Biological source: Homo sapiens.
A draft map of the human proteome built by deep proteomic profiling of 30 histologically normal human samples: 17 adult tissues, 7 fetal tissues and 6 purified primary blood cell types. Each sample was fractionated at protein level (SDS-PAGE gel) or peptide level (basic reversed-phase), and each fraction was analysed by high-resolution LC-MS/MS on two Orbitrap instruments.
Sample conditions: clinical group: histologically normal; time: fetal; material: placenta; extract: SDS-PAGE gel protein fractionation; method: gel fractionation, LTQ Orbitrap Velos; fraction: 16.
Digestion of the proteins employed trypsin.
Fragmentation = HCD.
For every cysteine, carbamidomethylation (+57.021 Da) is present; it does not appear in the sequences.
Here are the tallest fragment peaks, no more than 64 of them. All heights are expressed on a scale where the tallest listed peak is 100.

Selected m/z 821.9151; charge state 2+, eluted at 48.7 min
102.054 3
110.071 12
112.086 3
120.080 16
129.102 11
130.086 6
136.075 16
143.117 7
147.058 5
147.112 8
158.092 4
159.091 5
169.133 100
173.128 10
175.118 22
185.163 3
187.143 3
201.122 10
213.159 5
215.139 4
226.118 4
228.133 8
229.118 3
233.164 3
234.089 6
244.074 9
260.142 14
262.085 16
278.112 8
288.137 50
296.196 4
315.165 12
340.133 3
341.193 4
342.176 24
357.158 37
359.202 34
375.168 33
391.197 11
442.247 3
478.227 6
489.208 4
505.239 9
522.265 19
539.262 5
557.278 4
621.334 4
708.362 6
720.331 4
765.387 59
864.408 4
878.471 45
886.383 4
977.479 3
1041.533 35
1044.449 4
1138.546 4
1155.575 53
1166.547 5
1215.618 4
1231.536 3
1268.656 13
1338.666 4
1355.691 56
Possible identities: {"(carb)-LMSINYLGSVYPSR": "high, 99%"}
Modifications: carbamylation on the N-terminus
Elemental formula: C73H115N19O22S
Calculated monoisotopic mass: 1641.8185 Da
Share of listed intensity explained: 70%
Source protein: 3-ketodihydrosphingosine reductase (KDSR, Q06136)
Neutral mass: 1641.816 Da
Peak assignments:
mz,ion
112.086,Imm-R-NH3
129.102,a1+
136.075,Imm-Y
158.092,y1-NH3+
173.128,int. SI-CO
175.118,y1+
201.122,int. SI
228.133,int. IN
260.142,a2+
278.112,int. NY
288.137,b2+
315.165,int. SIN
341.193,y3-H2O+
342.176,y3-NH3+
357.158,b3-H2O+
359.202,y3+
375.168,b3+
391.197,int. INY
478.227,int. SINY
505.239,y4-NH3+
522.265,y4+
621.334,y5+
708.362,y6+
765.387,y7+
878.471,y8+
1041.533,y9+
1138.546,y10-NH3+
1155.575,y10+
1268.656,y11+
1338.666,y12-NH3+
1355.691,y12+